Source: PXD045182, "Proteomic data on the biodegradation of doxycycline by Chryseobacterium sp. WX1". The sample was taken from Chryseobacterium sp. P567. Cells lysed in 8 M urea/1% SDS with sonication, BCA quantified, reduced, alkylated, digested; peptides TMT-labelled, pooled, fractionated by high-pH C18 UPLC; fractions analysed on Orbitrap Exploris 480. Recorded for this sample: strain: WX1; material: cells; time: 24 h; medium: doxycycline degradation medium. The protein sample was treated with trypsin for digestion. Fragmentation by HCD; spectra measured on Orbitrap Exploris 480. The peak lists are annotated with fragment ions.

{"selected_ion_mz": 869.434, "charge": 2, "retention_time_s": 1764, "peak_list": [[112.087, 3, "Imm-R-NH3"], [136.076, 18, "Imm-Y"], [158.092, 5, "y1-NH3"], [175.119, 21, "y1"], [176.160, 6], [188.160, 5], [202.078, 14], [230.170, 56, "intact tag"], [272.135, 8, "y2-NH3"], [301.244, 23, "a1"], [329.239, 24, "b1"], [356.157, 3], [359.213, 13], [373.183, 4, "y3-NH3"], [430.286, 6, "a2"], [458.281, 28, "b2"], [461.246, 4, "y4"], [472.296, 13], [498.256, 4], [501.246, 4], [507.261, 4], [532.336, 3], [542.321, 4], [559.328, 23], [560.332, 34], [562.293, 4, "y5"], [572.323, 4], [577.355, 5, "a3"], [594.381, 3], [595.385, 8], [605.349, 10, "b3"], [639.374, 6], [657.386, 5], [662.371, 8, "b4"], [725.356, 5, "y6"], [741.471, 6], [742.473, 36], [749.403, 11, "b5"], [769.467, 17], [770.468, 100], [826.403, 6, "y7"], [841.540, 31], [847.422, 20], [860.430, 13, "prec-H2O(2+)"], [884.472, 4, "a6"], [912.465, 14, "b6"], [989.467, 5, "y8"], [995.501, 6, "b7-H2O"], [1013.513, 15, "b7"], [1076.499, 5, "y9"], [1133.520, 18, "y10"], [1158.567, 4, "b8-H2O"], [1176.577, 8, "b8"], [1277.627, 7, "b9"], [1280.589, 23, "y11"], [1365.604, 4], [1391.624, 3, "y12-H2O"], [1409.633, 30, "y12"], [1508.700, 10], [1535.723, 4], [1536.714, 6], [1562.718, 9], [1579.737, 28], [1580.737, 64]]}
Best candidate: [+229.1629]-VEFGSYTYTATNR
Estimated probability: 99%
Modifications: a TMT 6/10/11-plex tag on the N-terminus
Molecular formula: C75[13C]4H117N18[15N]O25
Bonds covered: 10 of 12
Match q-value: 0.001
Neutral mass: 1736.853 Da
Stretches of unproven order: A10-N12